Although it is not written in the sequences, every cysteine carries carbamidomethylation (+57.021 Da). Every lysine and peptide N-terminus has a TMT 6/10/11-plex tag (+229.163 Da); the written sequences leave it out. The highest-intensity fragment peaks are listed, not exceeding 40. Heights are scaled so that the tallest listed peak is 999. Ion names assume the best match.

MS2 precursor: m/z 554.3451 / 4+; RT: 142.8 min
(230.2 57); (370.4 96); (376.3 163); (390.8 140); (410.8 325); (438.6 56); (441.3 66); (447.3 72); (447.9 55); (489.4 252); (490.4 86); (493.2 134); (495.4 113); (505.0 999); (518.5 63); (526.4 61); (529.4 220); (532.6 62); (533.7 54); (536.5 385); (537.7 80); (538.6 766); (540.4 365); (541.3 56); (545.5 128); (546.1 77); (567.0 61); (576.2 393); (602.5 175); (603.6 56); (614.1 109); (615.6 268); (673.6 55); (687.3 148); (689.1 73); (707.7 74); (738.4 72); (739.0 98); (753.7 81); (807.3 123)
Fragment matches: y4++ or b4-H2O++ (370.4), y1+ (376.3), b6+++ (410.8), y2+ (489.4), y2+ 13C (490.4), b9+++ (538.6), b10+++ (576.2), y3+ (602.5), y3+ 13C (603.6), b11+++ (614.1), b6++ (615.6), b7++ (689.1), b8++ (738.4), b9++ (807.3)
Peptide: REEIKDFVHLLK
ID confidence: confident, 98%
Chemical formula: C94[13C]12H175N22[15N]3O25
Monoisotopic mass: 2213.3505 Da
Precursor error: +0.4 ppm
Explained intensity: 44%
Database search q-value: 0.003
Protein: Lymphocyte antigen 75 (Ly75, Q60767)
Organism: Mus musculus
Observed mass: 2213.351 Da
Order not shown by the fragments: R1-D6

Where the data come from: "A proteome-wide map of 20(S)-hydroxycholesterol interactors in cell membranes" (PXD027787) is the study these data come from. This one is from Mus musculus. Conditions of this sample: strain: NIH3T3; material: cell lysate; extract: biotinylated 20(S)-hydroxycholesterol probe pulldown; method: TMT10plex labelling, real-time search. Protease used: trypsin. Which fragmentation method? CID. Expect fragment mass errors of up to 0.5 m/z.